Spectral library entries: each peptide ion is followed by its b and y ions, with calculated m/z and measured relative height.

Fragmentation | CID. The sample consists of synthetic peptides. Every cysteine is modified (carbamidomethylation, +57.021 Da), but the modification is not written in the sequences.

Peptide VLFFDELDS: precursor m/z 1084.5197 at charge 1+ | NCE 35
360.228:20 [b3+]
507.297:70 [b4+]
578.230:20 [y5+]
622.324:160 [b5+]
725.299:100 [y6+]
751.366:410 [b6+]
864.450:839 [b7+]
872.367:220 [y7+]
979.477:999 [b8+]

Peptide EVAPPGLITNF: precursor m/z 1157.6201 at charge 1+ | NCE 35
494.261:10 [y4+]
664.366:50 [y6+]
761.419:30 [y7+]
777.451:100 [b8+]
858.472:999 [y8+]
878.498:40 [b9+]
929.509:190 [y9+]
992.541:100 [b10+]

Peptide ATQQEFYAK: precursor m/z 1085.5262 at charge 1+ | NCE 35
381.213:230 [y3+]
429.209:90 [b4+]
528.282:999 [y4+]
558.252:260 [b5+]
657.324:500 [y5+]
705.320:460 [b6+]
785.383:350 [y6+]
868.384:559 [b7+]
913.441:200 [y7+]
939.421:739 [b8+]
1014.489:100 [y8+]

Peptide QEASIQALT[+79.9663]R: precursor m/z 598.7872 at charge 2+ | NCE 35
175.119:30 [y1+]
258.108:160 [b2+]
329.146:40 [b3+]
356.133:140 [y2+]
416.178:10 [b4+]
434.718:50 [y7++]
469.217:150 [y3+]
470.237:170 [y8++]
529.262:80 [b5+]
534.758:40 [y9++]
540.254:999 [y4+]
657.320:20 [b6+]
668.313:110 [y5+]
728.357:10 [b7+]
781.397:170 [y6+]
841.441:30 [b8+]
868.429:120 [y7+]
939.466:150 [y8+]
1022.455:10 [b9+]

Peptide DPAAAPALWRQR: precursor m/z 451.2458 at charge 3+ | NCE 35
213.087:130 [b2+]
284.124:230 [b3+]
355.161:150 [b4+]
426.198:230 [b5+]
463.770:350 [y7++]
499.288:849 [y8++]
534.807:999 [y9++]
570.325:519 [y10++]
618.852:40 [y11++]

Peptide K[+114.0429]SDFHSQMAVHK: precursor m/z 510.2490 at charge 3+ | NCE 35
147.113:30 [y1+]
227.642:10 [y4++]
284.172:90 [y2+]
293.163:20 [y5++]
330.177:140 [b2+]
357.192:40 [y6++]
365.169:260 [b5++]
383.240:60 [y3+]
400.708:210 [y7++]
408.685:240 [b6++]
445.204:869 [b3+]
454.277:180 [y4+]
469.237:100 [y8++]
472.715:699 [b7++]
538.235:90 [b8++]
542.771:999 [y9++]
573.753:140 [b9++]
585.318:270 [y5+]
592.273:170 [b4+]
600.285:320 [y10++]
623.288:210 [b10++]
643.801:390 [y11++]
691.817:709 [b11++]
713.376:140 [y6+]
729.331:190 [b5+]
800.408:280 [y7+]
816.363:20 [b6+]
944.422:10 [b7+]
1146.500:10 [b9+]
1245.568:70 [b10+]